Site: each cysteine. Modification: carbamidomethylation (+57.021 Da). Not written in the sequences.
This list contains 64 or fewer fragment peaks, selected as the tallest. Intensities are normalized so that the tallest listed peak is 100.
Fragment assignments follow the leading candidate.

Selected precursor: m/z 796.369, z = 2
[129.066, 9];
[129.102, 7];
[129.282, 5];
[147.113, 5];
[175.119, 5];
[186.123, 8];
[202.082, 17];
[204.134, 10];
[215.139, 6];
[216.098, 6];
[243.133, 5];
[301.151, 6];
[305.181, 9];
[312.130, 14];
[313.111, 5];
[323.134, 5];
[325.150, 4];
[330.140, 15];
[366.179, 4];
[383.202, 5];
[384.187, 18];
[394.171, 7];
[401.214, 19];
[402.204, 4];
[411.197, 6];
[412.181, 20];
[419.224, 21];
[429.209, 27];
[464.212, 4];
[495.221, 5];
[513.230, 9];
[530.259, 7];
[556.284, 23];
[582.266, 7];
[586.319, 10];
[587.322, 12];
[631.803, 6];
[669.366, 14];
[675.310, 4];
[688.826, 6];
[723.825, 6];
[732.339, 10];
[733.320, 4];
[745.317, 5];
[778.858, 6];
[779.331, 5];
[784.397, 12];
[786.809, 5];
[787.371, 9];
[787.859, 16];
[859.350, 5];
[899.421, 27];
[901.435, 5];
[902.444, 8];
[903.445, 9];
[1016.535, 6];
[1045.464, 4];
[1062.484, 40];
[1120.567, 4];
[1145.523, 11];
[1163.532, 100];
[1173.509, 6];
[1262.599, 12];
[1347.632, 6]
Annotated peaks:
| m/z | ion |
|---|---|
| 147.113 | y1 |
| 204.134 | y2 |
| 305.181 | y3 |
| 419.224 | y4 |
| 556.284 | y5 |
| 669.366 | y6 |
| 784.397 | y7 |
| 899.421 | y8 |
| 1062.484 | y9 |
| 1163.532 | y10 |
| 582.266 | y10++ |
| 1262.599 | y11 |
| 631.803 | y11++ |
| 688.826 | y12++ |
| 732.339 | y13++ |
| 129.066 | b2 |
| 216.098 | b3 |
| 330.140 | b4 |
| 429.209 | b5 |
| 530.259 | b6 |
| 1173.509 | b11 |
| 129.102 | y1-H2O |
| 186.123 | y2-H2O |
| 401.214 | y4-H2O |
| 384.187 | y7-NH3++ |
| 1045.464 | y9-NH3 |
| 1145.523 | y10-H2O |
| 723.825 | y13-NH3++ |
| 312.130 | b4-H2O |
| 313.111 | b4-NH3 |
| 411.197 | b5-H2O |
| 412.181 | b5-NH3 |
| 513.230 | b6-NH3 |
| 675.310 | b7-H2O |
| 787.371 | precursor-H2O++ |
| 787.859 | precursor-NH3++ |
| 202.082 | int SN |
| 301.151 | int SNV |
| 366.179 | int DIH |
Best hit: GASNVTYDDIHNTGK [near certain, 99%]
Molecular formula: C66H102N20O26 | Calculated mass: 1590.7274 Da | Explained intensity: 79%

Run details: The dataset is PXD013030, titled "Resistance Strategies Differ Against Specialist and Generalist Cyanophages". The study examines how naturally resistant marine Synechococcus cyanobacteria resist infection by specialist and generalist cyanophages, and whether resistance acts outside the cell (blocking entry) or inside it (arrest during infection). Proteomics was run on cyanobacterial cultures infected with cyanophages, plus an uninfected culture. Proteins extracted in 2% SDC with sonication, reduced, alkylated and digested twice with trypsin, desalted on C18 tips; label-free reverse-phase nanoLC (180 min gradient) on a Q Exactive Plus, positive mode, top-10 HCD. Experimental condition: organism: Synechococcus; treatment: uninfected. The proteins had been digested by trypsin. Fragmented by HCD.